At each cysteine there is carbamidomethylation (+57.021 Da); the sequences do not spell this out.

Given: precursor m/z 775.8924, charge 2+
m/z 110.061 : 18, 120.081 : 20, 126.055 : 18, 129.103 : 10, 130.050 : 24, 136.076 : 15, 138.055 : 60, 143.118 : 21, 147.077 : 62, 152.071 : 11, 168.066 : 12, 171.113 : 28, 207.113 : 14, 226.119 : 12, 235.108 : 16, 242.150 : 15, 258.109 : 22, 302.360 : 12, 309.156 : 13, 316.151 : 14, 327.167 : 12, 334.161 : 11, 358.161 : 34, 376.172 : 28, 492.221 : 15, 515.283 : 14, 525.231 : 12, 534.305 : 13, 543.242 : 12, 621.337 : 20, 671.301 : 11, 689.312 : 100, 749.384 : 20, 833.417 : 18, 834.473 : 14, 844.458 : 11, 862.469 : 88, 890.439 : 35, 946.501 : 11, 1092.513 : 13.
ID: KGSEISFIPGATSEQ
Probability correct: 90%
Theoretical neutral mass: 1549.7624 Da
Matched intensity: 50%
Bonds covered: 4 of 14
Measured neutral mass: 1549.770 Da
Stretches of unproven order: K1-I5, S6-F7, P9-E14
Assigned peaks: [(120.081, "imm F"), (130.050, "y1-NH3"), (147.077, "y1"), (207.113, "int(SF-CO)"), (226.119, "int(PGA)"), (235.108, "int(SF)"), (258.109, "y2-H2O"), (327.167, "int(PGAT)"), (515.283, "b5"), (543.242, "int(PGATSE)"), (671.301, "y7-H2O"), (689.312, "y7"), (749.384, "b7"), (834.473, "a8"), (844.458, "b8-H2O"), (862.469, "b8")]

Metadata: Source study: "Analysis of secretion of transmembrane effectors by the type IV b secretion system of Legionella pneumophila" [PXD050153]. Material from Legionella pneumophila was analysed. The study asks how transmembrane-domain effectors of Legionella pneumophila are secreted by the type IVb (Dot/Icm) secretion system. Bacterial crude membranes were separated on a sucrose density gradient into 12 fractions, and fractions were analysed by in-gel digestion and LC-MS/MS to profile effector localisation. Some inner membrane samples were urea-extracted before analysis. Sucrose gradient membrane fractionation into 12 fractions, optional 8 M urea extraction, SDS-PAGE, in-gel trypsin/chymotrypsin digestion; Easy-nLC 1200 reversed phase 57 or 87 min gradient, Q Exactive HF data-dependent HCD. The protein sample was treated with trypsin for digestion. Fragmentation used: HCD.